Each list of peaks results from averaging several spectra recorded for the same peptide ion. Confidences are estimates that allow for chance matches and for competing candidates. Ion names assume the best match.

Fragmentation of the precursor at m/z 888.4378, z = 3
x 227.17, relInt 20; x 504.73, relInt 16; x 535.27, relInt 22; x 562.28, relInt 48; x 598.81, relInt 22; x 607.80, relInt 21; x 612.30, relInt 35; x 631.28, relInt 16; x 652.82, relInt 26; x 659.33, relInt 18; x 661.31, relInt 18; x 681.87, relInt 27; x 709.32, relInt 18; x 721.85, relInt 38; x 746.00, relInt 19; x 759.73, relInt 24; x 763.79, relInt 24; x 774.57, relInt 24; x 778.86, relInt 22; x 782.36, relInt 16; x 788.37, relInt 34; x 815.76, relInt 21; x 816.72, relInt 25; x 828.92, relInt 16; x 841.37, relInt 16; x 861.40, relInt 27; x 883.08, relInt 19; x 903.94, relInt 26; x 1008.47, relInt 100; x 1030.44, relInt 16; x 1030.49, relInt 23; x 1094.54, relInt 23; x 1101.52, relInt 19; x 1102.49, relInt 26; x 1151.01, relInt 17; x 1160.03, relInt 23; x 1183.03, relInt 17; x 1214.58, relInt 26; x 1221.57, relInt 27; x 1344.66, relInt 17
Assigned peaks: 861.40 -> y7 | 1008.47 -> y8 | 504.73 -> y8^2 | 1221.57 -> y10 | 562.28 -> b5 | 659.33 -> b6 | 788.37 -> b7 | 1030.49 -> b9 | 1101.52 -> b10 | 1214.58 -> b11 | 1151.01 -> y20-NH3^2
Putative peptide: FVVTDPENQALEVNVFDWEQVGK
Match confidence: 0.90
Molecular formula: C121H179N29O39

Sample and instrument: Sample source (organism): Zea mays. Fragmented using CID.